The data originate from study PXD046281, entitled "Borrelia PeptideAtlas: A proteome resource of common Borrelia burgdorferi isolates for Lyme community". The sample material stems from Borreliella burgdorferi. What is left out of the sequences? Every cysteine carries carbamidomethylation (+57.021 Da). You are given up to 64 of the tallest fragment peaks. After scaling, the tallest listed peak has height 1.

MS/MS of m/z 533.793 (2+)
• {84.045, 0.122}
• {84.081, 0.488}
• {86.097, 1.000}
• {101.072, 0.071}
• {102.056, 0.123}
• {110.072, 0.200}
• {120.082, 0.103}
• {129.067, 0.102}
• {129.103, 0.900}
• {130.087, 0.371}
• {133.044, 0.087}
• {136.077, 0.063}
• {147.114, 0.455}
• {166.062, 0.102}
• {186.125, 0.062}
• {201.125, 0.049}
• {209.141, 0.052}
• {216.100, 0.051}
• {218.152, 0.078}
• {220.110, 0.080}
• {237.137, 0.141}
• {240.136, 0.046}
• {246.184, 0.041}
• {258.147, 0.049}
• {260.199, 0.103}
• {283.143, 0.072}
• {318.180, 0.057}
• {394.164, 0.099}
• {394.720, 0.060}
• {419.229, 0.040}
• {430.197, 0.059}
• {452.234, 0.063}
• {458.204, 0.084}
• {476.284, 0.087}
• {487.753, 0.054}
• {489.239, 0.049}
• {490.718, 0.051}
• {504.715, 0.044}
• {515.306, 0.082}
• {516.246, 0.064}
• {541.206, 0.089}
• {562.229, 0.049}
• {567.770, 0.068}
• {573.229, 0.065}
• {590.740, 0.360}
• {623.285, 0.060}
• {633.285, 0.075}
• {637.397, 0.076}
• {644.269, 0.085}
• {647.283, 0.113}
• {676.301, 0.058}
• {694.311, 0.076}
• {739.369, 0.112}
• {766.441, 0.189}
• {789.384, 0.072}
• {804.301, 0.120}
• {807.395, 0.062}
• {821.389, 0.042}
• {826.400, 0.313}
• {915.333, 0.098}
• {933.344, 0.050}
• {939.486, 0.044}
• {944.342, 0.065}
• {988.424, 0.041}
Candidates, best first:
1. KEAN[+0.9840]SYLLK	confident, 99%
Chemical formula: C48H79N11O16
Monoisotopic mass: 1065.5706 Da
Bond coverage: 4 of 8
Observed mass: 1065.571 Da
Order taken from the database: K1-E2, A3-Y6
Peak identities:
- Imm-E-H2O, 84.045
- Imm-K-NH3, 84.081
- Imm-L/I, 86.097
- Imm-E, 102.056
- y_1-H2O, 129.103
- y_1-NH3, 130.087
- Imm-Y, 136.077
- y_1, 147.114
- b_2-H2O, 240.136
- b_2, 258.147
- y_2, 260.199
- b_8-NH3 2+, 452.234
- b_6-H2O, 676.301
- b_6, 694.311
- b_7-H2O, 789.384
- b_7, 807.395